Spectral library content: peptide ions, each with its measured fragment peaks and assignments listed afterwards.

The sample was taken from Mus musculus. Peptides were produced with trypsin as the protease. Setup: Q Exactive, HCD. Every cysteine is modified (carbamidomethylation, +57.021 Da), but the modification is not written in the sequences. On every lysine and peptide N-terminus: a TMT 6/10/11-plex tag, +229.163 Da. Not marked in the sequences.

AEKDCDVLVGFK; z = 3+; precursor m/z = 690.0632
110.072 | 0.05
120.081 | 0.02 (imm F)
158.136 | 0.03
173.150 | 0.04
175.119 | 0.02
175.156 | 0.03
176.160 | 0.06
186.153 | 0.04
188.160 | 0.07
230.170 | 0.76 (tag ion)
273.213 | 0.09 (a1)
301.208 | 0.13 (b1)
315.260 | 0.03
322.188 | 0.03
343.255 | 0.07
376.276 | 0.32 (y1)
394.257 | 0.02 (b3++)
415.779 | 0.05
430.251 | 0.06 (b2)
432.248 | 0.04
451.771 | 0.29 (b4++)
456.340 | 0.03
489.360 | 0.03
505.319 | 0.03
523.345 | 0.09 (y2)
531.786 | 0.02 (b5++)
540.796 | 0.02
551.830 | 0.04
553.308 | 0.06
561.291 | 0.12
580.366 | 0.38 (y3)
588.800 | 0.07
589.300 | 1.00 (b6++)
592.351 | 0.08
624.837 | 0.04
636.403 | 0.05
636.904 | 0.06
638.340 | 0.03
638.835 | 0.23 (b7++)
673.401 | 0.03
674.374 | 0.07
679.435 | 0.20 (y4)
681.380 | 0.06
695.377 | 0.13 (b8++)
705.433 | 0.04
744.908 | 0.03 (b9++)
745.410 | 0.05 (b9++ isotope)
787.460 | 0.04
792.519 | 0.08 (y5)
816.470 | 0.04
818.522 | 0.02
891.588 | 0.09 (y6)
902.534 | 0.02 (b4)
947.528 | 0.02
948.529 | 0.03
955.529 | 0.03
956.029 | 0.08
1019.467 | 0.03
1020.466 | 0.06
1022.473 | 0.05
1078.602 | 0.02
1177.593 | 0.05 (b6)
1221.684 | 0.03
1223.685 | 0.04
Estimated probability: 0.99

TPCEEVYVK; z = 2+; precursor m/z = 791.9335
101.101 | 0.01
115.087 | 0.06
136.076 | 0.05 (imm Y)
173.150 | 0.09
175.119 | 0.02
175.157 | 0.05
176.160 | 0.14
186.077 | 0.01
186.153 | 0.06
188.160 | 0.10
229.168 | 0.03
230.097 | 0.04 (int PC-CO)
230.171 | 1.00 (tag ion)
230.182 | 0.01
248.181 | 0.01
258.091 | 0.13 (int PC)
259.197 | 0.06
262.085 | 0.01 (int CE-CO)
287.192 | 0.18
290.081 | 0.04 (int CE)
296.124 | 0.01
303.223 | 0.38 (a1)
313.207 | 0.01
331.218 | 0.40 (b1)
358.162 | 0.02 (int EEV)
376.276 | 0.46 (y1)
387.134 | 0.08 (int PCE)
419.123 | 0.04 (int CEE)
475.345 | 0.22 (y2)
516.178 | 0.10 (int PCEE)
587.250 | 0.02
588.304 | 0.04 (b3)
615.246 | 0.05 (int PCEEV)
638.408 | 0.30 (y3)
661.920 | 0.05
662.422 | 0.06
671.424 | 0.02
689.349 | 0.02 (a4)
693.918 | 0.01
717.342 | 0.05 (b4)
737.477 | 0.09 (y4)
769.921 | 0.01
770.422 | 0.01
778.306 | 0.03 (int PCEEVY)
782.923 | 0.01 (parent-H2O++)
818.390 | 0.03 (a5)
842.509 | 0.01
846.388 | 0.10 (b5)
848.506 | 0.01 (y5-H2O)
866.520 | 0.07 (y5)
917.458 | 0.04 (a6)
945.457 | 0.08 (b6)
946.558 | 0.01
995.560 | 0.04 (y6)
1108.515 | 0.04 (b7)
1109.522 | 0.04 (b7 isotope)
1207.583 | 0.03 (b8)
1252.645 | 0.15 (y8)
1409.714 | 0.01
1424.730 | 0.01
1425.733 | 0.03
1426.743 | 0.06
1427.726 | 0.04
1428.747 | 0.02
Estimated probability: 0.99

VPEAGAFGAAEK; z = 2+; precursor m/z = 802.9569
110.072 | 0.03
120.081 | 0.03 (imm F)
136.076 | 0.02
158.092 | 0.01
173.150 | 0.02
175.119 | 0.03
175.157 | 0.03
176.160 | 0.05
186.153 | 0.03
188.160 | 0.07
199.108 | 0.03 (int PE-CO)
227.103 | 0.05 (int PE)
229.167 | 0.02
229.187 | 0.02
230.171 | 1.00 (tag ion)
285.213 | 0.01
298.141 | 0.03 (int PEA)
299.063 | 0.03
301.060 | 0.01
301.244 | 0.30 (a1)
313.209 | 0.01
313.244 | 0.02
329.239 | 0.27 (b1)
359.029 | 0.01
376.276 | 0.25 (y1)
398.204 | 0.02
497.284 | 0.02
505.320 | 0.05 (y2)
555.336 | 0.03 (b3)
571.367 | 0.03
576.355 | 0.06 (y3)
581.400 | 0.01
609.393 | 0.01
624.356 | 0.04
647.394 | 0.03 (y4)
704.414 | 0.07 (y5)
754.429 | 0.02 (b6)
851.483 | 0.06 (y6)
979.540 | 0.04 (y8)
1050.583 | 0.03 (y9)
1276.673 | 0.11 (y11)
Estimated probability: 0.99

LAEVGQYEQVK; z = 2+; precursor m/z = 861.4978
102.055 | 0.07 (imm E)
110.072 | 0.15
120.081 | 0.04
124.087 | 0.15
136.076 | 0.18 (imm Y)
146.060 | 0.04
173.056 | 0.12
175.119 | 0.12
176.160 | 0.04
186.153 | 0.07
188.160 | 0.10
230.171 | 1.00 (tag ion)
239.114 | 0.05
247.108 | 0.04
275.103 | 0.02
283.140 | 0.04
315.260 | 0.11 (a1)
336.119 | 0.04
338.183 | 0.08
343.255 | 0.22 (b1)
345.198 | 0.02
345.234 | 0.10
373.228 | 0.16
376.276 | 0.44 (y1)
393.234 | 0.06
414.293 | 0.10 (b2)
419.157 | 0.07
428.250 | 0.02
442.249 | 0.16
458.316 | 0.03 (y2-NH3)
468.723 | 0.15
470.759 | 0.15
475.346 | 0.08 (y2)
482.721 | 0.25
486.313 | 0.11
487.271 | 0.04
515.340 | 0.05 (a3)
523.344 | 0.04
525.265 | 0.26
527.301 | 0.03
532.241 | 0.04
534.345 | 0.07
539.261 | 0.09
543.335 | 0.25 (b3)
603.403 | 0.05 (y3)
610.377 | 0.04
624.330 | 0.03
642.403 | 0.09 (b4)
655.305 | 0.08
700.430 | 0.02
702.436 | 0.06
728.888 | 0.04
732.412 | 0.06
820.394 | 0.11
821.398 | 0.15
827.480 | 0.06 (b6)
830.490 | 0.04
895.511 | 0.03 (y5)
933.476 | 0.05
1071.537 | 0.04
1081.592 | 0.05
1236.564 | 0.04
1248.644 | 0.04
1565.845 | 0.04
Estimated probability: 0.99